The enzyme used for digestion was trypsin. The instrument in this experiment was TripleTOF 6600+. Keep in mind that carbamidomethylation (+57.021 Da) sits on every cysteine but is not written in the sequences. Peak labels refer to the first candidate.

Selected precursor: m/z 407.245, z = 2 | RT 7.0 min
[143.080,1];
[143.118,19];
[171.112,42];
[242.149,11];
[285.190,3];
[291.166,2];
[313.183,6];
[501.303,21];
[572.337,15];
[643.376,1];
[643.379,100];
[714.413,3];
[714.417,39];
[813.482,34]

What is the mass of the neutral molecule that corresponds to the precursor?
812.475 Da, the result of (m/z minus 1.00728) times 2.

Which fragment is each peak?
m/z 291.166: y3 +GSK
m/z 501.303: y5 +PL
m/z 572.337: y6 +A
m/z 643.376: y7 +A
m/z 714.413: y8 +A
m/z 171.112: b2 +VA
m/z 242.149: b3 +A
m/z 313.183: b4 +A
m/z 143.118: a2
m/z 285.190: a4
m/z 813.482: parent
m/z 143.080: int. AA

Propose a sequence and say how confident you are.
VAAAPLGSK
Confidence in the match: confident
Other possibilities: none in contention